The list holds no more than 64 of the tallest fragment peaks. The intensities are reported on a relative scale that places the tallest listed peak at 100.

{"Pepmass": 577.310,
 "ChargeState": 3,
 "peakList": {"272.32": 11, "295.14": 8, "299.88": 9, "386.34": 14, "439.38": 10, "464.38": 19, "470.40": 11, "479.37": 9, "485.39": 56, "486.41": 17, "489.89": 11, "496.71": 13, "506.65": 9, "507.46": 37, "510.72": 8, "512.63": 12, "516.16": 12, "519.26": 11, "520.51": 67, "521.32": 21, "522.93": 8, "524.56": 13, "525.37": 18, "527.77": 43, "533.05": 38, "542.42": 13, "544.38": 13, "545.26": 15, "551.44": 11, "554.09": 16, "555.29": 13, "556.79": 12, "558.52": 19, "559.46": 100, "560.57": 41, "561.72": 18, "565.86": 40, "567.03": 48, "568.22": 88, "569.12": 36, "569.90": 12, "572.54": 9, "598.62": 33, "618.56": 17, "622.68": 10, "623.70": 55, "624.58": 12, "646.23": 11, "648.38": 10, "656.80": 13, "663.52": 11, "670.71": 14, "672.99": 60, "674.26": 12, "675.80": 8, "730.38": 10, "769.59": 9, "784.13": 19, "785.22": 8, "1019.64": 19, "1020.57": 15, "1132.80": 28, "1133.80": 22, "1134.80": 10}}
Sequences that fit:
1. GTIEW[Dioxidation]AISELIVNPR, leaning, 75%
Peaks accounted for: y2 or b3 at 272.32, y5^2 at 299.88, y3 at 386.34, y8^2 at 464.38, y4 at 485.39, y4 iso1 at 486.41, b9^2 at 510.72, y10^2 at 556.79, b10^2 at 567.03, y5 at 598.62, b11^2 at 623.70, b12^2 at 672.99, y12^2 or b13^2 at 730.38, b9 at 1019.64, b9 iso1 at 1020.57, b10 at 1132.80, b10 iso1 at 1133.80

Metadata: Sample: Selaginella moellendorffii. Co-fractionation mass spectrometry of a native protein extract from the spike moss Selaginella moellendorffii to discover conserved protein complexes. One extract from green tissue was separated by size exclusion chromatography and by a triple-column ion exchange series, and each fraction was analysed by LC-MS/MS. Sample details: run type: fraction series; material: green tissue; extract: native protein extract, size exclusion chromatography; fraction: SEC fraction 05. Proteolysis: trypsin. Instrument: Orbitrap Fusion Lumos. Low-resolution MS/MS; allow 0.5 m/z on fragment masses.